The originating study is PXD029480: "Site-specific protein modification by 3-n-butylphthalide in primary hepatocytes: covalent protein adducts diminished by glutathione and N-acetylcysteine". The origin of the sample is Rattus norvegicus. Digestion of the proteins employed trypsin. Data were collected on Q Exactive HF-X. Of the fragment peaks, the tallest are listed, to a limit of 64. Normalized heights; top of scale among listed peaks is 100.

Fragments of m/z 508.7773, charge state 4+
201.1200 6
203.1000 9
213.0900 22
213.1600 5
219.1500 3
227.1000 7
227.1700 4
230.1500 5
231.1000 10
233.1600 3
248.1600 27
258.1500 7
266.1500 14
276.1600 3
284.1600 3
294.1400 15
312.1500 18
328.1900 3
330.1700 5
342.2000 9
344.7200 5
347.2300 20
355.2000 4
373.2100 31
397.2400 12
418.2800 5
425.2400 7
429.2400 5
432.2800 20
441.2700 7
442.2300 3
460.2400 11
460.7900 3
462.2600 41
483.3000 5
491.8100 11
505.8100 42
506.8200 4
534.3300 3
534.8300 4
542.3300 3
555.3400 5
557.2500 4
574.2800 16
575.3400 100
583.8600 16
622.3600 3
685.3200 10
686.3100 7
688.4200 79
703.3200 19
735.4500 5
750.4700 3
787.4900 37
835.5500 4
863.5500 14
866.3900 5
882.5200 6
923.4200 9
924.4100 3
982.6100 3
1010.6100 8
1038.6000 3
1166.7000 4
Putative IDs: {"KPTRPLGLFVGYENSPEK": "99%"}
Calculated mass: 2031.0789 Da
Precursor error: +0.6 ppm
Backbone bonds with an ion: 12 of 17
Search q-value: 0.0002
Protein match: medium-chain acyl-CoA ligase (Acsm1, A0A0G2K125)
Location: 501-518
Species: Rattus norvegicus
Termini: one end was not made by the enzyme
Order not fixed by the main ion series: K1-R4, P5-L6, E17-K18
Ions assigned: y2-H2O = 258.1500; y2 = 276.1600; b6²⁺ = 347.2300; y3-H2O = 355.2000; y3 = 373.2100; b8²⁺ = 432.2800; y4-H2O = 442.2300; y4 = 460.2400; b4 = 483.3000; b9²⁺ = 505.8100; b10²⁺ = 555.3400; y5-NH3 = 557.2500; y5 = 574.2800; b11-NH3²⁺ = 575.3400; b11²⁺ = 583.8600; y6-H2O = 685.3200; y6-NH3 = 686.3100; y6 = 703.3200; b7 = 750.4700; a8 = 835.5500; b8 = 863.5500; y7 = 866.3900; y8 = 923.4200; b9 = 1010.6100; b11 = 1166.7000